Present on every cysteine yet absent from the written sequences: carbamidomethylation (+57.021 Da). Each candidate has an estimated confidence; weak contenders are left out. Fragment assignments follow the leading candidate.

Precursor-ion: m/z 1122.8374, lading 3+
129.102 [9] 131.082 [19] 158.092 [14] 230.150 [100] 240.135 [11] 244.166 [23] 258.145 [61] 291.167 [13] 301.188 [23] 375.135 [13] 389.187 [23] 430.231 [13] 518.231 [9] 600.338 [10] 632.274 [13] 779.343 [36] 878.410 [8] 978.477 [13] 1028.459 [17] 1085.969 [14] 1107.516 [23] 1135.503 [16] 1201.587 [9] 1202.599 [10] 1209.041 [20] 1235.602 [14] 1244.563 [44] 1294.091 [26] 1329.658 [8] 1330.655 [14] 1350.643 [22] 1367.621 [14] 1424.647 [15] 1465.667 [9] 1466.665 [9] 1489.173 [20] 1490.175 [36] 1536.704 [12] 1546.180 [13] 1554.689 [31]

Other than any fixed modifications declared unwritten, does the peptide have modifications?
Yes, the peptide bears acetylation on the N-terminus and oxidation on M3.

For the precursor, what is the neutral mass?
The value is 3365.490 Da, the product of (m/z − 1.00728) and 3.

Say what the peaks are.
int(KE-CO) 230.150, int(KE) 258.145, y22(2+) 1244.563, y23(2+) 1294.091, y3 301.188, y2 244.166, y10 1107.516, y12 1350.643, y21(2+) 1209.041, y26(2+) 1489.173, y18(2+) 1028.459, y20(2+) 1135.503, y25(2+) 1424.647, y24(2+) 1367.621, y19(2+) 1085.969, y11 1235.602, y9 978.477, y4 430.231, y14 1536.704, int(KE-H2O) 240.135, y6 600.338, y13+i 1466.665, y13 1465.667, y1-H2O 129.102

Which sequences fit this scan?
(+42.01)-TVM(+15.99)ENFVAFVDKCCAADDKEACFAVEGPK
Confidence in the match: 0.90

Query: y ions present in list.
y2, y3, y4, y6, y9, y10, y11, y12, y13, y14, y18, y19, y20, y21, y22, y23, y24, y25 and y26.

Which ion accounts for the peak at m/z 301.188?
The ion at m/z 301.188 is y3, corresponding to the last 3 residues (GPK), charge 1+.